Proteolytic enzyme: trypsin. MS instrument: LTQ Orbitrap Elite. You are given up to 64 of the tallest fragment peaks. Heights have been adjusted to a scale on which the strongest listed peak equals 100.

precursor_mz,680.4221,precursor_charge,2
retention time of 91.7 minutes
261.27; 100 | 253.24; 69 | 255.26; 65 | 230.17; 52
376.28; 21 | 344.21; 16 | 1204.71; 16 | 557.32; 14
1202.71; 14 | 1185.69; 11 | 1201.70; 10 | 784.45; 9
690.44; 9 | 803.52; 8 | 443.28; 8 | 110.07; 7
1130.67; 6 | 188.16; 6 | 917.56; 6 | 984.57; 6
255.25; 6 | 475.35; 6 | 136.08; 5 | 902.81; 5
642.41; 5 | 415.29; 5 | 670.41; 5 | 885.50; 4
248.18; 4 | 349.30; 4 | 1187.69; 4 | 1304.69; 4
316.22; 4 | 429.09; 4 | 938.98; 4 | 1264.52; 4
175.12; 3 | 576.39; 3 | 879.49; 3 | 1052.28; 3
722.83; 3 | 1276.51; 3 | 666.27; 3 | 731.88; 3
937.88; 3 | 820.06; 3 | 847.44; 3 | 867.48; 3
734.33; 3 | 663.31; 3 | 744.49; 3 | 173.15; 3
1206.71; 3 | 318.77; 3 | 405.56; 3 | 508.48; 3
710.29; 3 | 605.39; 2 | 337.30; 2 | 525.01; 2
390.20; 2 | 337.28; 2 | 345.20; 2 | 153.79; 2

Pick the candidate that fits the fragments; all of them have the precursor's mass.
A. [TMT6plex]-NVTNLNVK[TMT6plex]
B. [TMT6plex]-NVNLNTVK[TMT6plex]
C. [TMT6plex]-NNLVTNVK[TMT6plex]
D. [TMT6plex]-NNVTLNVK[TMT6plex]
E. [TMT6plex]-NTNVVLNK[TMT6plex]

Choice B ([TMT6plex]-NVNLNTVK[TMT6plex]). Compare the matched b and y ions: 7 for A, 13 for B, 7 for C, 7 for D and 3 for E.

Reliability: confident, 99%
Explained peaks: cleaved tag 230.17; y1 376.28; b1 344.21; b3 557.32; b5 784.45; y4 690.44; y5 803.52; b2 443.28; y6 917.56; b7 984.57; y2 475.35; a4 642.41; a2 415.29; b4 670.41; b6 885.50; a1 316.22; y3 576.39; b6-H2O 867.48